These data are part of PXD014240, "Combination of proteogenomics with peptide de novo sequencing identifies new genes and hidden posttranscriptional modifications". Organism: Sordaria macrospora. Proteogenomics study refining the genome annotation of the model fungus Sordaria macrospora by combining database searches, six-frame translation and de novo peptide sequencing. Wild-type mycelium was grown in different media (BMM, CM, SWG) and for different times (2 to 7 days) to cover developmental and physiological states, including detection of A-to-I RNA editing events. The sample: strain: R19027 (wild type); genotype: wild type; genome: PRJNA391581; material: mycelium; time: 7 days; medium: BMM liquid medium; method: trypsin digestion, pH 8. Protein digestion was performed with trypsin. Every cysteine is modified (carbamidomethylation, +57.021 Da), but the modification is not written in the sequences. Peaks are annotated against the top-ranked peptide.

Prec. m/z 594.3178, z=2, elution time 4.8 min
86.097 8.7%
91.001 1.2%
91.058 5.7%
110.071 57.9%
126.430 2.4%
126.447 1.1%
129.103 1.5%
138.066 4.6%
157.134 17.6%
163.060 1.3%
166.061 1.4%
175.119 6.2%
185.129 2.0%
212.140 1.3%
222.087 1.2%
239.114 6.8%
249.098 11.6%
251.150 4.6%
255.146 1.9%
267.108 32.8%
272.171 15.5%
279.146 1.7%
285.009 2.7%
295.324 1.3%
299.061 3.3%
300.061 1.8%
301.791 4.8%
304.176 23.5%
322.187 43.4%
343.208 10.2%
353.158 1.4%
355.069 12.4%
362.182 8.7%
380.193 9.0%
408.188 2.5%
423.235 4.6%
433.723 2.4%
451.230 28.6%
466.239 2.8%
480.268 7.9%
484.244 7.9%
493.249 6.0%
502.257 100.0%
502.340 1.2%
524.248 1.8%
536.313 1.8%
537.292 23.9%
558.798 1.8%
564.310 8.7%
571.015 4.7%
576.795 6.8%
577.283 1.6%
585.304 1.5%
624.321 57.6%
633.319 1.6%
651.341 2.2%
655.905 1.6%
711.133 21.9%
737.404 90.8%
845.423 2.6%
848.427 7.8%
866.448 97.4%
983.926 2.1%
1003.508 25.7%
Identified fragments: 86.097 -> L/I immonium, 110.071 -> H immonium, 157.134 -> a2, 175.119 -> y1, 185.129 -> b2, 239.114 -> int HE-CO, 249.098 -> int HE-H2O, 251.150 -> int IH, 255.146 -> y2-NH3, 267.108 -> int HE, 272.171 -> y2, 304.176 -> b3-H2O, 322.187 -> b3, 343.208 -> y3, 353.158 -> int SGHA, 362.182 -> int IHE-H2O, 380.193 -> int IHE, 423.235 -> a4, 433.723 -> y8++, 451.230 -> b4, 480.268 -> y4, 493.249 -> y9-H2O++, 502.257 -> y9++, 537.292 -> y5, 558.798 -> y10++, 564.310 -> b5, 624.321 -> y6, 651.341 -> b6, 737.404 -> y7, 845.423 -> b8, 866.448 -> y8, 1003.508 -> y9
Suggested sequence: AIHELSGHAPR, probability 99%
Formula: C51H82N18O15 | Precursor mass error: +0.3 ppm | Share of listed intensity explained: 86% | Bond coverage: 10 of 10 | Precursor neutral mass: 1186.621 Da